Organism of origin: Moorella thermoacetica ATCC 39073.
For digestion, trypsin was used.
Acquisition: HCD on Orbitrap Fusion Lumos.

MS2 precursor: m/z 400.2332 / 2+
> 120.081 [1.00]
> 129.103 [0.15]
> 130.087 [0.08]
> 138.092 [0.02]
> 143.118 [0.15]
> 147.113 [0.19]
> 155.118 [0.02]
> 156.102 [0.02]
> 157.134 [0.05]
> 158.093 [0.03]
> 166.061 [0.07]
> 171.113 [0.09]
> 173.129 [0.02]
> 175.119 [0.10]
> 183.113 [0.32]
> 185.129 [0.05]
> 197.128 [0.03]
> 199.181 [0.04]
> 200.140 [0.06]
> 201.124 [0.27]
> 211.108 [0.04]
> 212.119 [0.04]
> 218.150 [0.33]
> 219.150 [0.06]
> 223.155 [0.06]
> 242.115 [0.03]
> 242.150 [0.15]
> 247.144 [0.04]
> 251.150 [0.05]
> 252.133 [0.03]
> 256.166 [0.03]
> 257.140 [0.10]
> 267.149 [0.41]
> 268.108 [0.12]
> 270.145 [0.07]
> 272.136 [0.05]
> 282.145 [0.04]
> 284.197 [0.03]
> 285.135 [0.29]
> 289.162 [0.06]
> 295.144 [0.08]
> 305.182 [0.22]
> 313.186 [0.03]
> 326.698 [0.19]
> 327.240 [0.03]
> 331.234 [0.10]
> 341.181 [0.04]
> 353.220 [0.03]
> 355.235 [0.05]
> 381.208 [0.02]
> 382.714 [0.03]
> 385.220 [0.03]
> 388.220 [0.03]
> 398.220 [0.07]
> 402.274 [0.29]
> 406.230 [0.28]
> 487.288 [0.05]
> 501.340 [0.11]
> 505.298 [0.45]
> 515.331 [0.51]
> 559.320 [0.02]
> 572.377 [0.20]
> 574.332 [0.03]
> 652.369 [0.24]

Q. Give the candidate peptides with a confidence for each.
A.
#1 FHLLGGR - 95%

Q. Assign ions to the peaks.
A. {"175.119": "y1 +R", "289.162": "y3 +GG", "515.331": "y5 +LL", "326.698": "y6 2+ +H", "285.135": "b2 +FH", "398.220": "b3 +L", "158.093": "y1-NH3", "272.136": "y3-NH3", "385.220": "y4-NH3", "257.140": "a2", "284.197": "LLG internal", "120.081": "imm(F)"}

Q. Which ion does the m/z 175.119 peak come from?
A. The ion observed at m/z 175.119 is y1. It represents the last residue (R), charge 1+.

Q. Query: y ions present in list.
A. y1, y3, y5 and y6.

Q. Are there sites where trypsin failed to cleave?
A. No missed cleavages.